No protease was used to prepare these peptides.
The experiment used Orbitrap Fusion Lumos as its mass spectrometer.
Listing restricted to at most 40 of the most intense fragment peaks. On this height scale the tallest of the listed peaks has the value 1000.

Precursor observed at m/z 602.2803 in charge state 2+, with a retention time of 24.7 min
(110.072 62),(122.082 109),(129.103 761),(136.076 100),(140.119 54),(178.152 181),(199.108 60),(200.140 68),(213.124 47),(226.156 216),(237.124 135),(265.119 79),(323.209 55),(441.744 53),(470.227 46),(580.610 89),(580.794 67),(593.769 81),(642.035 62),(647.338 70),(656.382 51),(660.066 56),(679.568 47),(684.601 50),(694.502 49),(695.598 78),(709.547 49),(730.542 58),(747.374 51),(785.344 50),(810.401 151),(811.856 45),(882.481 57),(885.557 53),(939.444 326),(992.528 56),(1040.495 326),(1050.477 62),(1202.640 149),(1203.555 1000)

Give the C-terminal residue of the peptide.
Lysine, written K.

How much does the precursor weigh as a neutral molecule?
1202.546 Da, calculated as (m/z − 1.00728) × 2.

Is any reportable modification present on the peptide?
No, none.

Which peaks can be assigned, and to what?
ion	m/z
y5+	647.338
y6+ +Y	810.401
y7+ +E	939.444
y7++	470.227
y8+ +T	1040.495
b2+ +YT	265.119
y1-H2O+	129.103
a2+	237.124
prec-NH3++	593.769
prec+	1203.555
immonium Y	136.076

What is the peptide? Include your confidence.
YTEYNEEKK 0.99

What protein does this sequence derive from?
STAM-binding protein (STAMBP, O95630), residues 118 to 126.